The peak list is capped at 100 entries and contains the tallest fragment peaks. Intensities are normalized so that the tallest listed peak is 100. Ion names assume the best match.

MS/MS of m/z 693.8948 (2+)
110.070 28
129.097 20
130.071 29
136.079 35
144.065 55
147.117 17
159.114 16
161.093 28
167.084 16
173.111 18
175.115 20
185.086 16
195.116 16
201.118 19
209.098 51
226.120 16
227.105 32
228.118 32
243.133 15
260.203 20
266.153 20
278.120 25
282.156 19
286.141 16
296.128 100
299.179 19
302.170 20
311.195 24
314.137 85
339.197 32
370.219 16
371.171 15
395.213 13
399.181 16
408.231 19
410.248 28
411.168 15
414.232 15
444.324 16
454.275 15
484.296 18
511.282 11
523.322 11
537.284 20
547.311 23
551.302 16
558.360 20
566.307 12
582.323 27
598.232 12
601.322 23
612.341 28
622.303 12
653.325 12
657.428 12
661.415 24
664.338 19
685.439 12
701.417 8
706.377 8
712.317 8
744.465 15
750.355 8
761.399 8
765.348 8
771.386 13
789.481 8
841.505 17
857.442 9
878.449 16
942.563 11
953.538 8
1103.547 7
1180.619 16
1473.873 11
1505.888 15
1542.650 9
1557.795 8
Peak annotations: 144.065 -> b1, 227.105 -> b2-H2O, 314.137 -> b3-H2O, 444.324 -> y4, 558.360 -> y5, 657.428 -> y6, 744.465 -> y7, 841.505 -> y8, 942.563 -> y9
Sequences that fit:
  (ac)-TTSITPSVNLALK - almost certain
Chemical formula: C61H107N15O21 | Monoisotopic mass: 1385.7766 Da | Mass error: -1.1 ppm | Intensity explained: 17% | Bonds covered: 7 of 12 | Source protein: Quinolinate synthase (nadA, A0AB72VA21) | Residues: 2-14 | Measured neutral mass: 1385.775 Da | Order not fixed by the main ion series: T2-I4, L10-K13

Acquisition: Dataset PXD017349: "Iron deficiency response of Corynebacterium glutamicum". The origin of the sample is Corynebacterium glutamicum ATCC 13032. Sample conditions: strain: ATCC 13032; genotype: wild type; material: cells; medium: glucose minimal medium; time: late exponential phase; treatment: regular iron; dose: 36 µM iron. The digest was prepared with trypsin. The mass spectrometer used for acquisition was TripleTOF 6600.